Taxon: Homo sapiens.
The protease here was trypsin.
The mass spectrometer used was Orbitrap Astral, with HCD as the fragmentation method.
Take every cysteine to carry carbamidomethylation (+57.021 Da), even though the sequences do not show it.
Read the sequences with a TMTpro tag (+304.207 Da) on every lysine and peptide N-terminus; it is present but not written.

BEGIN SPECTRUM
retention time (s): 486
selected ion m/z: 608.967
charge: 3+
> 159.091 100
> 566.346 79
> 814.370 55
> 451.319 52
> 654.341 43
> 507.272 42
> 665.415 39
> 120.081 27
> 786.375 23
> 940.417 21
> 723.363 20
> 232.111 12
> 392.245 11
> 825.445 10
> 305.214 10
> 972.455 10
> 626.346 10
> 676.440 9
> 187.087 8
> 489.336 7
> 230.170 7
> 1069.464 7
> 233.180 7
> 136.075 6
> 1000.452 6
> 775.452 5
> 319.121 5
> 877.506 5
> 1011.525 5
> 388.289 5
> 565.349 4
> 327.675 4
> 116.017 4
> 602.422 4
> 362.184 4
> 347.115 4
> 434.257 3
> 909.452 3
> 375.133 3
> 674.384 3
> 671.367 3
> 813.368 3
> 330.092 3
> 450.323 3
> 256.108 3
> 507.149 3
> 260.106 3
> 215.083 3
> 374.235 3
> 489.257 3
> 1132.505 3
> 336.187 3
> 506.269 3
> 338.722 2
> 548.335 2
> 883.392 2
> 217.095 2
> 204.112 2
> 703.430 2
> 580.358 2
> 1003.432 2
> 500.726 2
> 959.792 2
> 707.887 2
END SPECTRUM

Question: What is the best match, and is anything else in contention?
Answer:
1. SDFCWCVDK, probability 99%

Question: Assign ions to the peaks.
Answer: 159.091 = imm(W) | 566.346 = y2 | 814.370 = b4 | 451.319 = y1 | 654.341 = b3 | 507.272 = b2 | 665.415 = y3 | 120.081 = imm(F) | 786.375 = a4 | 232.111 = internal CV-28 | 392.245 = b1 | 825.445 = y4 | 305.214 = whole tag | 972.455 = a5 | 626.346 = a3 | 1000.452 = b5 | 319.121 = internal CW-28 | 1011.525 = y5 | 347.115 = internal CW | 375.133 = internal CVD | 507.149 = internal CWC | 260.106 = internal CV | 489.257 = b2-18 | 506.269 = y5(2+) | 548.335 = y2-18